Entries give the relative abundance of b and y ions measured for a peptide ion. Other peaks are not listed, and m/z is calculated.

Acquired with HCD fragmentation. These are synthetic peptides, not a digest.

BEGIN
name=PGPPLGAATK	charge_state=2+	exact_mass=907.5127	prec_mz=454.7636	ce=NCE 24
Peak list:
147.11 (2.0) = y1
155.08 (14.0) = b2
248.16 (2.0) = y2
252.13 (3.0) = b3
319.20 (1.0) = y3
329.20 (2.0) = y7^2
377.73 (100.0) = y8^2
406.24 (4.0) = y9^2
447.26 (3.0) = y5
462.27 (2.0) = b5
560.34 (2.0) = y6
590.33 (2.0) = b7
657.39 (21.0) = y7
661.37 (2.0) = b8
754.45 (17.0) = y8
762.41 (1.0) = b9
811.47 (26.0) = y9
END

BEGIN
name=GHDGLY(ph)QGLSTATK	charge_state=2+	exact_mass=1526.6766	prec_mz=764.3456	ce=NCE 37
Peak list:
147.11 (22.0) = y1
195.09 (100.0) = b2
248.16 (38.0) = y2
310.11 (35.0) = b3
319.20 (20.0) = y3
367.14 (20.0) = b4
420.25 (19.0) = y4
426.16 (2.0) = b7^2
454.67 (6.0) = b8^2
480.22 (18.0) = b5
507.28 (31.0) = y5
554.73 (2.0) = b10^2
620.36 (7.0) = y6
677.38 (20.0) = y7
723.25 (16.0) = b6
735.83 (3.0) = y13^2
805.44 (7.0) = y8
851.31 (11.0) = b7
908.33 (23.0) = b8
1021.41 (12.0) = b9
1048.47 (9.0) = y9
1108.45 (2.0) = b10
1161.56 (2.0) = y10
1218.58 (10.0) = y11
1280.53 (1.0) = b12
1333.60 (9.0) = y12
END

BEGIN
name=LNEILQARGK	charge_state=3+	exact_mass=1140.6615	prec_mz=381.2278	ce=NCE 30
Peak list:
147.11 (4.0) = y1
204.13 (4.0) = y2
216.14 (4.0) = y4^2
228.13 (15.0) = b2
280.17 (7.0) = y5^2
336.71 (37.0) = y6^2
357.18 (24.0) = b3
360.24 (7.0) = y3
393.25 (13.0) = y7^2
431.27 (39.0) = y4
457.77 (8.0) = y8^2
470.26 (2.0) = b4
498.29 (1.0) = b9^2
514.80 (14.0) = y9^2
559.33 (79.0) = y5
672.42 (100.0) = y6
785.50 (32.0) = y7
914.54 (2.0) = y8
END

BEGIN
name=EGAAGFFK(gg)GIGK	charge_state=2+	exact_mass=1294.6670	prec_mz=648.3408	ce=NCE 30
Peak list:
147.11 (12.0) = y1
187.07 (23.0) = b2
204.13 (56.0) = y2
258.11 (38.0) = b3
317.22 (6.0) = y3
329.15 (7.0) = b4
374.24 (52.0) = y4
382.23 (4.0) = y6^2
386.17 (3.0) = b5
455.76 (11.0) = y7^2
484.27 (13.0) = y8^2
519.79 (19.0) = y9^2
533.24 (4.0) = b6
555.31 (8.0) = y10^2
583.82 (8.0) = y11^2
616.38 (36.0) = y5
680.30 (2.0) = b7
763.45 (67.0) = y6
910.51 (36.0) = y7
922.44 (4.0) = b8
967.54 (100.0) = y8
979.46 (1.0) = b9
1038.57 (36.0) = y9
1092.55 (5.0) = b10
1109.61 (5.0) = y10
1149.57 (1.0) = b11
1166.63 (2.0) = y11
END